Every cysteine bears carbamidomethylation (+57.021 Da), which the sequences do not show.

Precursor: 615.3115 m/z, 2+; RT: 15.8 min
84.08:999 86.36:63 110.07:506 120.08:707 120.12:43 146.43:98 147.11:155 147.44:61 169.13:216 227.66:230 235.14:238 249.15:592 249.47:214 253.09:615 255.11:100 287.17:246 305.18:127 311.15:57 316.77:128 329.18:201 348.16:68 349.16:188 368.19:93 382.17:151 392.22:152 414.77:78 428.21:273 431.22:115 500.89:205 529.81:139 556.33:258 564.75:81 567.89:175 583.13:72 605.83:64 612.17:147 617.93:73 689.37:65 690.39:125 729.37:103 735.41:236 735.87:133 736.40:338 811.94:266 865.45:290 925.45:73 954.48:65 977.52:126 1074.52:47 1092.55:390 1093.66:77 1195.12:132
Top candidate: HDLEPVFSTGK
Certainty: high
Modified residues: none | Error: -0.3 ppm
Matched peaks: 147.11 y(1), 305.18 y(3), 392.22 y(4), 735.41 y(7), 977.52 y(9), 1092.55 y(10), 253.09 b(2), 925.45 b(8), 287.17 y(3)-H2O, 348.16 b(3)-H2O, 84.08 imm. K-NH3, 110.07 imm. H, 120.08 imm. F

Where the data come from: Enzymatic digestion was performed using trypsin. Dissociation method: CID.